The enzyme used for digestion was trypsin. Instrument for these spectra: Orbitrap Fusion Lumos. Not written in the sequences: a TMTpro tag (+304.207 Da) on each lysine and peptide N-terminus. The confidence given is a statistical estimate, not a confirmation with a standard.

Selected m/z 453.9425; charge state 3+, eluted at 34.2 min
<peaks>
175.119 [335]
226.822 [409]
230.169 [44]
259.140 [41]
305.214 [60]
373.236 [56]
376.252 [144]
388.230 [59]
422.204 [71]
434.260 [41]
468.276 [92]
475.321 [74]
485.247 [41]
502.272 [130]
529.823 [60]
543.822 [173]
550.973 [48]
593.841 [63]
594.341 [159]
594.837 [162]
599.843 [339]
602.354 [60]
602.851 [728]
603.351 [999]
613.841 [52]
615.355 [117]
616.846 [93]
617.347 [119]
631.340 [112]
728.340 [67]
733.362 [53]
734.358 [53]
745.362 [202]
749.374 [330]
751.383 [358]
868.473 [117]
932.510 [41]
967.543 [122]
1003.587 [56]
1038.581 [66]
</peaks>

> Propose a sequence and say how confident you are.
* AVNRINNVR 99%

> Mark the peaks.
175.12 y1, 543.82 b7(2+), 376.25 b1, 502.27 y4, 967.54 y8-17, 615.36 y5, 868.47 y7-17, 475.32 b2, 305.21 cleaved tag, 388.23 y3, 373.24 b4(2+), 485.25 y4-17

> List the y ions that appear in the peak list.
y1, y3, y4 and y5.

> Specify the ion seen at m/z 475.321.
m/z 475.321 corresponds to b2, i.e. the first 2 residues (AV), charge 1+.

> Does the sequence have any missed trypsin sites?
Yes: after R4 (1 in all).

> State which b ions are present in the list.
b1, b2, b4 and b7.